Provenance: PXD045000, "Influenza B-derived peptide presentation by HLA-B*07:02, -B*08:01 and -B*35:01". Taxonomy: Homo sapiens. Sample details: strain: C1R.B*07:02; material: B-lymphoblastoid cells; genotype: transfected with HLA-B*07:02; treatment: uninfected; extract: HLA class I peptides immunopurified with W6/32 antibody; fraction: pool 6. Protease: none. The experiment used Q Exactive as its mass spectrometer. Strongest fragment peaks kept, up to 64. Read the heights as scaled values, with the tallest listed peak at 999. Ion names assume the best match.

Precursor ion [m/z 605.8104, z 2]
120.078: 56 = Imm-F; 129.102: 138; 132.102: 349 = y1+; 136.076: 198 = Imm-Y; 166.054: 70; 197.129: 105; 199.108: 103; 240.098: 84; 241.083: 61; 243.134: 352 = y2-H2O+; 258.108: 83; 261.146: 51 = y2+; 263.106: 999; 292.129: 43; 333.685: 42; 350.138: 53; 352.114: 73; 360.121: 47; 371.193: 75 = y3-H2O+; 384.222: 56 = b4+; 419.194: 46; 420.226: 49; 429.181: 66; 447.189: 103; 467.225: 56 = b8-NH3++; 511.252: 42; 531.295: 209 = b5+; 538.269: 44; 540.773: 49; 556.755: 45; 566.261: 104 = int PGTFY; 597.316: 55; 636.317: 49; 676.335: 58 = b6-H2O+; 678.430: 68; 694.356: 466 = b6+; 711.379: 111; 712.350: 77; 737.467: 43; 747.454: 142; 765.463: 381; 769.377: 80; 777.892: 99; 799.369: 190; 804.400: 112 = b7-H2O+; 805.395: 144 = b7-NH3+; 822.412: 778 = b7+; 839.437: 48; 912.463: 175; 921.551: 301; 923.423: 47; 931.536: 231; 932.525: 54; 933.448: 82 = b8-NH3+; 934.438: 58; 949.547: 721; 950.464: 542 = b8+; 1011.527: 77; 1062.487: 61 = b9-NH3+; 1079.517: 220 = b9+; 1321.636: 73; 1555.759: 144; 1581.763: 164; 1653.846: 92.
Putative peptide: KPGTFYQQEL
Estimated confidence: confident, 99%
Mods: none | Elemental formula: C56H83N13O17 | Precursor error: +2.7 ppm | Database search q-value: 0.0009 | Protein match: Centrosome-associated protein ALMS1 (ALMS1, Q8TCU4) | Precursor neutral mass: 1209.606 Da
Likely also present: IPRTPLSPSPM(+15.99), charge 2, m/z 606.33; its peaks: y1+ 166.054, y2+ 263.106, y3+ 350.138, y4+ 447.189, b6+ 678.430, b7+ 765.463, b9+ 949.547